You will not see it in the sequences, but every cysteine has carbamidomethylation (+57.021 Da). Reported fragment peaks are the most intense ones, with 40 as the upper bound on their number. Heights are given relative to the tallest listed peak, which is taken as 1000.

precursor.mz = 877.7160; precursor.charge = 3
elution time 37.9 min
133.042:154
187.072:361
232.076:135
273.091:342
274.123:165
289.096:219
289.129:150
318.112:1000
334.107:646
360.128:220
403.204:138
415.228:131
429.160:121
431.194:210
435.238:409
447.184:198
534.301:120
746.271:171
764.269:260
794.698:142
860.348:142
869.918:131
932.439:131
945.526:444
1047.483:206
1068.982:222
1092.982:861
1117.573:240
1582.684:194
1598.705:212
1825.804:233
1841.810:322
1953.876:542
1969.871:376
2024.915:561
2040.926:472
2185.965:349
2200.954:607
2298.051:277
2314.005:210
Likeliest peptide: DAM(ox)ICAGASGVSSCMGDSGGPLVCKK
Confidence: 0.55
Other possibilities: DAMICAGASGVSSCM(ox)GDSGGPLVCKK - 0.35
The doubt is over which residue is modified.
Measured neutral mass: 2630.126 Da
Matched peaks, taking the likeliest candidate:
133.042:154 imm(C(cam))
187.072:361 b2+
232.076:135 internal CA
273.091:342 unknown
274.123:165 internal IC
289.096:219 internal CAG
289.129:150 unknown
318.112:1000 unknown
334.107:646 b3+
360.128:220 unknown
403.204:138 unknown
415.228:131 unknown
429.160:121 unknown
431.194:210 unknown
435.238:409 y3+
447.184:198 b4+
534.301:120 y4+
746.271:171 unknown
764.269:260 unknown
794.698:142 unknown
860.348:142 unknown
869.918:131 unknown
932.439:131 unknown
945.526:444 y9+
1047.483:206 unknown
1068.982:222 unknown
1092.982:861 y22++
1117.573:240 y11+
1582.684:194 y15+
1598.705:212 unknown
1825.804:233 y18+
1841.810:322 unknown
1953.876:542 y20+
1969.871:376 unknown
2024.915:561 y21+
2040.926:472 unknown
2185.965:349 unknown
2200.954:607 unknown
2298.051:277 y23+
2314.005:210 unknown

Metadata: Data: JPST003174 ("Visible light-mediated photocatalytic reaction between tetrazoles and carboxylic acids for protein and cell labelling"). Proteolytic enzyme: trypsin. Acquired with HCD fragmentation.